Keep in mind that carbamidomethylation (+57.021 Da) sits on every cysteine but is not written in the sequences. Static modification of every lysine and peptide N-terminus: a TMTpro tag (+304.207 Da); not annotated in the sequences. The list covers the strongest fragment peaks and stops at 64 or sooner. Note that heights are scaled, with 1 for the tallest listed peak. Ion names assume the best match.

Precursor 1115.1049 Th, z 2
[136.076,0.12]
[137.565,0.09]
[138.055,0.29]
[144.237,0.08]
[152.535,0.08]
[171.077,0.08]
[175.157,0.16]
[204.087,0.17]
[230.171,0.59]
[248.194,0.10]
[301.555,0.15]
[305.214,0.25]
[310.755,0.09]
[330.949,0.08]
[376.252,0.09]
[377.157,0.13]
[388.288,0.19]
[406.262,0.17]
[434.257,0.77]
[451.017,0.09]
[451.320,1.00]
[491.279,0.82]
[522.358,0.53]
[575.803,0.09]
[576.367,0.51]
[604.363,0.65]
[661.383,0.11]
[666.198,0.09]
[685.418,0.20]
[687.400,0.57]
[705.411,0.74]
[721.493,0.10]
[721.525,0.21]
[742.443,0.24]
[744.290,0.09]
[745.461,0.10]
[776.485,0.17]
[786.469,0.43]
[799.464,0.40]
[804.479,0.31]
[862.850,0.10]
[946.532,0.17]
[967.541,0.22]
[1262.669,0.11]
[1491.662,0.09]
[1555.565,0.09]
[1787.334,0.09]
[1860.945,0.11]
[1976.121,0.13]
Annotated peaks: 451.320 (y1), 522.358 (y2), 685.418 (y3), 742.443 (y4), 799.464 (y5), 946.532 (y6), 1262.669 (y9), 434.257 (b1), 491.279 (b2), 604.363 (b3), 705.411 (b4), 804.479 (b5), 967.541 (b6), 687.400 (b4-H2O), 786.469 (b5-H2O), 406.262 (a1), 576.367 (a3), 776.485 (a5), 136.076 (immonium Y), 305.214 (whole tag)
Proposed peptides:
* EGITVYSTQFGGYAK, probability 0.99
Calculated monoisotopic mass: 2228.1974 Da; Mass error: -1.0 ppm; Backbone bonds with an ion: 12 of 14; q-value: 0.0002; Source protein: Heme-binding protein 1 (Hebp1, A0A9K3Y6Z3); Protein positions: 126-140

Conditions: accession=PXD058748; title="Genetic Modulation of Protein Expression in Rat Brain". The sample was taken from Rattus norvegicus. Recorded for this sample: material: whole brain. Digest: trypsin. Which instrument and fragmentation? Orbitrap Fusion and HCD.